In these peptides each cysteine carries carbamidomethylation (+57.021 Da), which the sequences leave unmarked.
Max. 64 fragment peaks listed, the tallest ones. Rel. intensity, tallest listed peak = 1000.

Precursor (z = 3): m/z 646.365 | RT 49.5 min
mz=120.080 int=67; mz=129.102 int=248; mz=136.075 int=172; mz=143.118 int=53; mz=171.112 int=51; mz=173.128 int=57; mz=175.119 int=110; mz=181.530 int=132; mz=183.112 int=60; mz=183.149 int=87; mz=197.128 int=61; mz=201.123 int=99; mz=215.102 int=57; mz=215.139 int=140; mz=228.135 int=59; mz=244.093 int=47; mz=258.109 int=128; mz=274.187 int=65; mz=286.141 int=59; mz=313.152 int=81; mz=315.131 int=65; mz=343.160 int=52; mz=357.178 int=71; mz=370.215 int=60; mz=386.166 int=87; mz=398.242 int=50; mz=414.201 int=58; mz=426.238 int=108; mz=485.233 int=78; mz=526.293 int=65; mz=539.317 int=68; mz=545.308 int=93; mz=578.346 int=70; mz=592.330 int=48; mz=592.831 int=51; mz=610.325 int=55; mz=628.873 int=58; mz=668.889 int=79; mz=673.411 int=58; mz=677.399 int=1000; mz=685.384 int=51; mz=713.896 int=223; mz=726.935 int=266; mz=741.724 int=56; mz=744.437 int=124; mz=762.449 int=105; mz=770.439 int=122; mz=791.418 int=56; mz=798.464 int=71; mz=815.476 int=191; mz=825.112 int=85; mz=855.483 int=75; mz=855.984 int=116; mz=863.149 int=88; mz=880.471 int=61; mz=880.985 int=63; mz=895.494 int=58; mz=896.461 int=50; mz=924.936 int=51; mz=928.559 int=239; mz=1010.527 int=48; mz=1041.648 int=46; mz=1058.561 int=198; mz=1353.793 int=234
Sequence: GAVDAAVPTNIIAAKAAEVR 99%
PTMs: none | Monoisotopic mass: 1936.0742 Da | Share of listed intensity explained: 58% | Backbone bonds with an ion: 15 of 19 | Protein's organism: Homo sapiens | Residues whose order the peaks leave open: G1-V3, A16-E18
Peak labels:
143.118  internal AV-CO
171.112  internal AV
175.119  y1+
197.128  internal VP
215.102  internal VD
228.135  b3+
258.109  internal DAA
274.187  y2+
286.141  internal AVD
313.152  internal PTN
343.160  b4+
357.178  internal AVDA
414.201  b5+
426.238  internal PTNI
485.233  b6+
539.317  internal PTNII
545.308  y5+
578.346  y11++
628.873  y12++
668.889  y13-NH3++
673.411  y6+
677.399  y13++
726.935  y14++
744.437  y7+
762.449  y15++
815.476  y8+
855.483  y17++
855.984  y17++ isotope
896.461  b10+
928.559  y9+
1041.648  y10+
1353.793  y13+

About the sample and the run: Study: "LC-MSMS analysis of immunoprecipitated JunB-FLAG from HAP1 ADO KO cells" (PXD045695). Material from Homo sapiens was analysed. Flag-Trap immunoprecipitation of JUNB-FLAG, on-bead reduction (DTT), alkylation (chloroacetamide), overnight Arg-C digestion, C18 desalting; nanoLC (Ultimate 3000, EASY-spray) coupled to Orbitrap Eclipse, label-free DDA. Sample conditions: strain: HAP1; material: cells; genotype: ADO knockout, transfected with JUNB-FLAG plasmid; health: chronic myelogenous leukemia derived cell line; treatment: non-targeting control siRNA; dose: 25 nM siRNA; medium: IMDM; extract: JUNB-FLAG immunoprecipitation (Flag-Trap), Arg-C digest. The peptide ions were fragmented by HCD; the mass spectrometer was Orbitrap Eclipse.